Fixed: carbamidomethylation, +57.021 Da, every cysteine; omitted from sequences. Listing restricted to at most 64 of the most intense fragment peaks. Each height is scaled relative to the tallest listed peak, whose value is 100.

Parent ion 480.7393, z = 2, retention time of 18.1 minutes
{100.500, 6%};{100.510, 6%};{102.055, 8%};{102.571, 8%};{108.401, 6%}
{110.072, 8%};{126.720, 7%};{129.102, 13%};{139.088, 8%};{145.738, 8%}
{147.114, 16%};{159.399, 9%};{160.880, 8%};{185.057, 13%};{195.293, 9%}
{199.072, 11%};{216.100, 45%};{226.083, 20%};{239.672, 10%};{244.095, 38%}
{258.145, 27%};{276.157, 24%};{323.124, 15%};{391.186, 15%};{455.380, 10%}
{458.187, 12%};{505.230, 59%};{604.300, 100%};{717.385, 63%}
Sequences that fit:
1) NEIVNDEK 0.99
Modifications: none
Explained intensity: 73%
Bonds covered: 6 of 7
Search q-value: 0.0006
Neutral mass: 959.464 Da
Fragment annotation: 147.114: y1+; 276.157: y2+; 391.186: y3+; 505.230: y4+; 604.300: y5+; 717.385: y6+; 244.095: b2+; 129.102: y1-H2O+; 258.145: y2-H2O+; 226.083: b2-H2O+; 216.100: a2+; 102.055: imm E

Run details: For digestion, trypsin was used. The mass spectrometer used was Orbitrap Fusion Lumos, with HCD as the fragmentation method.